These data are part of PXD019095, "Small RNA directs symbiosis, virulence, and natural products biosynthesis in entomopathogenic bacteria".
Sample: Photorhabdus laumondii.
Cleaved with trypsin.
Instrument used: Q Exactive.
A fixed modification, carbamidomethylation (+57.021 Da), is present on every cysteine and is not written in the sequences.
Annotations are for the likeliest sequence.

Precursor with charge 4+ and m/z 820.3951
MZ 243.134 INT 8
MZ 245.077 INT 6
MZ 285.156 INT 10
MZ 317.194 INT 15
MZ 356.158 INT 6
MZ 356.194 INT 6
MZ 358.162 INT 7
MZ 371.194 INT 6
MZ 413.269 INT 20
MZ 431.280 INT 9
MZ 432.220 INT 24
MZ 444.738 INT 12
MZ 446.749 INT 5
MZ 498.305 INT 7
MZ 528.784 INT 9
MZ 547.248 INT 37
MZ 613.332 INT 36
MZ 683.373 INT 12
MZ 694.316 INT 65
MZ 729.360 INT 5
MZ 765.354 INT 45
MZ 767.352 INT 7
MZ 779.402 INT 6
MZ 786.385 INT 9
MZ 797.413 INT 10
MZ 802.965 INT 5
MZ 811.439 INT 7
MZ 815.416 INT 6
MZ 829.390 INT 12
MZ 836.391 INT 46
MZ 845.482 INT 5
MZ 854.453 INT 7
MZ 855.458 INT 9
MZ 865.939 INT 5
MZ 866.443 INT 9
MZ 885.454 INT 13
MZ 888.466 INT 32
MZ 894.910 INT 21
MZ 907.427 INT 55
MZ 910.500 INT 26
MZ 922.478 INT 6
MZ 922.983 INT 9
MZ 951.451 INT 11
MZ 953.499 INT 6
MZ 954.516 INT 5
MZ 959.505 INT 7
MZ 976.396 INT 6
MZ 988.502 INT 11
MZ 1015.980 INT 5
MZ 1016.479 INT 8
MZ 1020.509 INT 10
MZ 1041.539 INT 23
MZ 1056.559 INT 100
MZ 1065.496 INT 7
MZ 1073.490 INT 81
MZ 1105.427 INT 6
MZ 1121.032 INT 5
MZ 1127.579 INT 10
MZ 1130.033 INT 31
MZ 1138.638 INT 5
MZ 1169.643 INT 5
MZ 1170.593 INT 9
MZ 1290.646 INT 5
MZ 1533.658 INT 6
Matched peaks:
m/z 317.194: y3 +AAR
m/z 432.220: y4 +D
m/z 547.248: y5 +N(+0.98)
m/z 694.316: y6 +F
m/z 765.354: y7 +A
m/z 836.391: y8 +A
m/z 907.427: y9 +A
m/z 1020.509: y10 +I
m/z 498.305: b4
m/z 613.332: b5 +D
m/z 797.413: b7 +PS
m/z 910.500: b8 +L
m/z 1041.539: b9 +M
m/z 1170.593: b10 +E
m/z 829.390: b14(2+)
m/z 894.910: b15(2+) +M
m/z 951.451: b16(2+) +L
m/z 1015.980: b17(2+) +E
m/z 1073.490: b18(2+) +D
m/z 1130.033: b19(2+) +L
m/z 779.402: b7-H2O
m/z 446.749: b8-H2O(2+)
m/z 1121.032: b19-H2O(2+)
m/z 243.134: int EI
m/z 245.077: int ED
m/z 358.162: int EID
m/z 1016.479: b17(2+) isotope
Suggested sequence: RVEIDPSLMEDDKEMLEDLIAAAFN(+0.98)DAAR
Confidence in the match: near certain, 99%
Mods: deamidation on N25; Formula: C139H224N36O51S2; Precursor error: +0.9 ppm; Bond coverage: 19 of 28; Protein match: Nucleoid-associated protein plu3840 (plu3840, Q7N0P1); Protein positions: 54-82; Organism: Photorhabdus laumondii; Precursor neutral mass: 3277.551 Da; Residues whose order the peaks leave open: R1-I4, P6-S7, D11-E14, A27-R29